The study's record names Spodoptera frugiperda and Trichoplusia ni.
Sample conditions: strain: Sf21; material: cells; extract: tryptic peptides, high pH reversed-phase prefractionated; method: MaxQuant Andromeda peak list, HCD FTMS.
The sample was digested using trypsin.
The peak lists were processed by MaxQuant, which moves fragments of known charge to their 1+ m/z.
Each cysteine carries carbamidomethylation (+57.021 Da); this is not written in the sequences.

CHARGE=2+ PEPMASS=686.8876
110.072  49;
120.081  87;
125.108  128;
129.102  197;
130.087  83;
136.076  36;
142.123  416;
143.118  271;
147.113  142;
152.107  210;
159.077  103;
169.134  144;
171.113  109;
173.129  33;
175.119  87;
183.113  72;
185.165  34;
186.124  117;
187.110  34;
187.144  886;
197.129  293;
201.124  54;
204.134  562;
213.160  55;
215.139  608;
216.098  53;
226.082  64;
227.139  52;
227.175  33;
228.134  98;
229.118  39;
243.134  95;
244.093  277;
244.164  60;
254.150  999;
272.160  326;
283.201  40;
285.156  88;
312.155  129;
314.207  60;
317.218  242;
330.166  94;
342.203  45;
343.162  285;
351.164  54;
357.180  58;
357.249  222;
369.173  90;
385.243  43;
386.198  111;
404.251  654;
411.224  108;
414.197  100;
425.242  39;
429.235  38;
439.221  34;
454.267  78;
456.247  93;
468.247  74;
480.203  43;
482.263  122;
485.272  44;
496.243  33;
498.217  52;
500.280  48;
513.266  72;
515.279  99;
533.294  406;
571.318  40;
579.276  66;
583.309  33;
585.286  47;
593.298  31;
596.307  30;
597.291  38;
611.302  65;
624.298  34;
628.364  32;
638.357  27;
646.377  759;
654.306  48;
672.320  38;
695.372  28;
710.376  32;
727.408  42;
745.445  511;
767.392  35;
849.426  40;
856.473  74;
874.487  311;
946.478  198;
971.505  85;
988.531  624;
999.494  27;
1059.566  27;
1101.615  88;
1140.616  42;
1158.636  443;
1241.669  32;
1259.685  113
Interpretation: LTGLNEVLESLGK (99%)
Modified residues: none
Elemental formula: C60H105N15O21
Precursor error: -0.2 ppm
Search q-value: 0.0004
Measured neutral mass: 1371.761 Da
Residues whose order the peaks leave open: none
Explained peaks: y1 +K 147.113 | y2 +G 204.134 | y3 +L 317.218 | y4 +S 404.251 | y5 +E 533.294 | y6 +L 646.377 | y7 +V 745.445 | y8 +E 874.487 | y9 +N 988.531 | y10 +L 1101.615 | y11 +G 1158.636 | y12 +T 1259.685 | b2 +LT 215.139 | b3 +G 272.160 | b4 +L 385.243 | y1-H2O 129.102 | y1-NH3 130.087 | y2-H2O 186.124 | y2-NH3 187.110 | y5-H2O 515.279 | y6-H2O 628.364 | y8-H2O 856.473 | y8-NH3++ 429.235 | y9-NH3 971.505 | y11-H2O 1140.616 | y12-H2O 1241.669 | b2-H2O 197.129 | b3-H2O 254.150 | b5-NH3 482.263 | b6-NH3 611.302 | b7-NH3 710.376 | a2 187.144 | a3 244.164 | a4 357.249 | int. GL-CO 143.118 | int. TG 159.077 | int. GL 171.113 | int. SL-CO 173.129 | int. SL-H2O 183.113 | int. VL-CO 185.165 | int. SL 201.124 | int. VL 213.160 | int. NE-CO 216.098 | int. NE-H2O 226.082 | int. LN 228.134 | int. EV 229.118 | int. LE 243.134 | int. NE 244.093 | int. GLN 285.156 | int. LES-H2O 312.155 | int. LES 330.166 | int. EVL 342.203 | int. NEV 343.162 | int. LNE 357.180 | int. GLNE 414.197 | int. LNEV 456.247